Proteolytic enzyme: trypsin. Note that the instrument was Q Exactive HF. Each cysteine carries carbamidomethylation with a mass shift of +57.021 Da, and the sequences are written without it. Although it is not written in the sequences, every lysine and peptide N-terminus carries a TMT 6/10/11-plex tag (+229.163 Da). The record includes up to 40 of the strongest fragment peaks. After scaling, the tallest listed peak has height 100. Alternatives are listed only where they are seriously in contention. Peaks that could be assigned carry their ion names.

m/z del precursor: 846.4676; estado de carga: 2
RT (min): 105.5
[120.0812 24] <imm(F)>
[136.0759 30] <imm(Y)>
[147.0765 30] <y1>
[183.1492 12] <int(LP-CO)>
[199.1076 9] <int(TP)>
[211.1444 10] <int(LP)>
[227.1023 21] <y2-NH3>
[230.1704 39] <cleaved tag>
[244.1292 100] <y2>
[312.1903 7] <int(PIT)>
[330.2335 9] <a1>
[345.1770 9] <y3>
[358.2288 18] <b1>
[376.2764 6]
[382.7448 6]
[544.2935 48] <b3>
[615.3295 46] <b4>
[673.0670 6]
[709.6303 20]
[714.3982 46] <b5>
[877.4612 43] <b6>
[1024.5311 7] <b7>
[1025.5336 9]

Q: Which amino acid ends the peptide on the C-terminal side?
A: Q, glutamine.

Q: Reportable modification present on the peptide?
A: No, nothing to report.

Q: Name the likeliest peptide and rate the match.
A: QADAVYFLPITPQ
Confidence in the match: confident

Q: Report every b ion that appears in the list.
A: b1, b3, b4, b5, b6 and b7.

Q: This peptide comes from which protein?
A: Carbamoyl-phosphate synthase [ammonia], mitochondrial (Cps1, Q8C196), residues 478 to 490.

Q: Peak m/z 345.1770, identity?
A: The peak at m/z 345.1770 belongs to y3, i.e. the last 3 residues (TPQ), charge 1+.